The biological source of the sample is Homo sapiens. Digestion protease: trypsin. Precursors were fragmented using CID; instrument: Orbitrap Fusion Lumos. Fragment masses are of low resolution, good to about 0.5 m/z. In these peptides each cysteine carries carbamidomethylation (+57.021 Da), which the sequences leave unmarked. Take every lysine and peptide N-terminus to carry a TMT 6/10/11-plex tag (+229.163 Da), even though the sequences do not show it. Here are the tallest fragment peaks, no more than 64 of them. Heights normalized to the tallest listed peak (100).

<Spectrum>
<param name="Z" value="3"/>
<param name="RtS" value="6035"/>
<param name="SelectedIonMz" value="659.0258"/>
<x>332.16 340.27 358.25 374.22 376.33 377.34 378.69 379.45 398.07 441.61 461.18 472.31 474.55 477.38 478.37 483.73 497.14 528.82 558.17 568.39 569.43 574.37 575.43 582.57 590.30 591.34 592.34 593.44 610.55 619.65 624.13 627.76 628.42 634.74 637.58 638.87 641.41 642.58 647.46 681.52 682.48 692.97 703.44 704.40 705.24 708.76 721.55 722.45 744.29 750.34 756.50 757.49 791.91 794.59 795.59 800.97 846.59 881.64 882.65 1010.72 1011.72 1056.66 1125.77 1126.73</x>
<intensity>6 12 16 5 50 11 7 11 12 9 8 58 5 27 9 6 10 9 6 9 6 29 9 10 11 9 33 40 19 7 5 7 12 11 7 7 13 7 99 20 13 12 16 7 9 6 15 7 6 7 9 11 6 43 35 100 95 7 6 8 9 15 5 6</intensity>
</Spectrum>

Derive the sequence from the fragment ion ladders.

The precursor at m/z 659.0258 with charge 3+ has a neutral mass of 1974.056 Da.

The y series goes from the C-terminus, and its starting value is water plus a proton (19.018):
y1 376.33: +357.31 = K(+229.16)
y2 477.38: +101.05 = T
y3 592.34: +114.96 = D
y4 721.55: +129.21 = E
Gap from the last y ion to MH+: 1253.51 = unidentified residues

b-ion series, N-terminus onward, starting at 1.007 (a proton):
b1 358.25: +357.24 = Q with the terminal +229.16
b3 568.39: +210.14 = a gap (could be L/I + P, in either order)
b4 681.52: +113.13 = L/I
b5 794.59: +113.07 = L/I
b6 881.64: +87.05 = S
b7 1010.72: +129.08 = E
b8 1125.77: +115.05 = D

Across the two ladders, b 1125.77 to the complement of y 721.55: 128.75 = E

These singly charged ions give only part of the sequence: Q[210.14]LLSEDEEDTK. Read L as L or I.

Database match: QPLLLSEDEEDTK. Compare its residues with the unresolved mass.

PL weighs 210.137, for the gap of 210.14.
Whole peptide: calculated 1974.056 Da, measured 1974.056.

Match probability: 99%
What each peak is: b1 358.25 | y1 376.33 | y1 M+1 377.34 | b6^2+ 441.61 | y2 477.38 | y2 M+1 478.37 | b3 568.39 | y3-H2O 574.37 | y3 592.34 | y9-H2O^2+ 638.87 | b4 681.52 | y4-H2O 703.44 | y4 721.55 | y4 M+1 722.45 | b5 794.59 | b6 881.64 | b7 1010.72 | b8 1125.77